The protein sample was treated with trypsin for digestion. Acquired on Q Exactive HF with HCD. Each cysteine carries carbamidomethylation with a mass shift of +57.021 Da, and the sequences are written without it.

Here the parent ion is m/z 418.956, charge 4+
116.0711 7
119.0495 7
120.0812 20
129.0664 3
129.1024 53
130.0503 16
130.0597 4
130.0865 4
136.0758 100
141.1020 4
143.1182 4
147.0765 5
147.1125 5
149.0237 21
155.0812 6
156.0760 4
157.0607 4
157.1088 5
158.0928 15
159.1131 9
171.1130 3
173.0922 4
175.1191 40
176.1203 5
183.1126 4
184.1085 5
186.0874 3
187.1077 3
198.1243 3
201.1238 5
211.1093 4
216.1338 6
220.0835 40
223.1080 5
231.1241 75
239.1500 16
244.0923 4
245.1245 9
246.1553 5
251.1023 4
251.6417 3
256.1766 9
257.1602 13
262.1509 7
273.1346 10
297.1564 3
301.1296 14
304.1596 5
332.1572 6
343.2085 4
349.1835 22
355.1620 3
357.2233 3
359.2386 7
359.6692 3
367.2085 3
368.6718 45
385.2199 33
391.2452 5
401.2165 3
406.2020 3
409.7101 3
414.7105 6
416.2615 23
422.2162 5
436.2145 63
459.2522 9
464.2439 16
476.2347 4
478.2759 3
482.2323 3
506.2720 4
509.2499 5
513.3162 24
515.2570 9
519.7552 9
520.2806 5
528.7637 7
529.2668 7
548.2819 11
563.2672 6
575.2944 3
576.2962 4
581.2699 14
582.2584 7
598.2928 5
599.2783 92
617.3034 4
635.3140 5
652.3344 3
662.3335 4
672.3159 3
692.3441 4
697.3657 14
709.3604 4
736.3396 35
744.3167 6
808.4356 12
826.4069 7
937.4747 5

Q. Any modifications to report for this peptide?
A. Affirmative: acetylation on the N-terminus.

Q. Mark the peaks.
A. 175.1191 is y1 +R, 262.1509 is y2 +S, 349.1835 is y3 +S, 436.2145 is y4 +S, 599.2783 is y5 +Y, 736.3396 is y6 +H, 368.6718 is y6 2+, 476.2347 is y8 2+ +SK, 519.7552 is y9 2+ +S, 563.2672 is y10 2+ +S, 482.2323 is y12 3+ +RY, 515.2570 is y13 3+ +V, 130.0503 is b1 +[Acetyl]-S, 385.2199 is b3 +VR, 548.2819 is b4 +Y, 635.3140 is b5 +S, 937.4747 is b8 +SSK, 157.1088 is y1-H2O, 158.0928 is y1-NH3, 245.1245 is y2-NH3, 332.1572 is y3-NH3, 581.2699 is y5-H2O, 359.6692 is y6-H2O 2+, 211.1093 is b2-H2O, 367.2085 is b3-H2O, 184.1085 is b3-H2O 2+, 617.3034 is b5-H2O, 528.7637 is b9-H2O 2+, 201.1238 is a2, 357.2233 is a3, 198.1243 is internal SK-H2O, 216.1338 is internal SK, 223.1080 is internal YS-CO, 251.1023 is internal YS, 256.1766 is internal VR, 273.1346 is internal HY-CO, 301.1296 is internal HY, 506.2720 is internal VRYS, 136.0758 is imm Y, 176.1203 is y1 13C, 529.2668 is b9-H2O 2+ 13C

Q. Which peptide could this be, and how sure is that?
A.
- [Acetyl]-SVRYSSSKHYSSSR, 99%

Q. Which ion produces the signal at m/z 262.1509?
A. The signal at m/z 262.1509 is annotated y2: the last 2 residues (SR), charge 1+.

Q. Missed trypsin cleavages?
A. Number missed: 2, directly after R3 and K8.

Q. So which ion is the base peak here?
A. It is imm Y at m/z 136.0758: the immonium ion of tyrosine.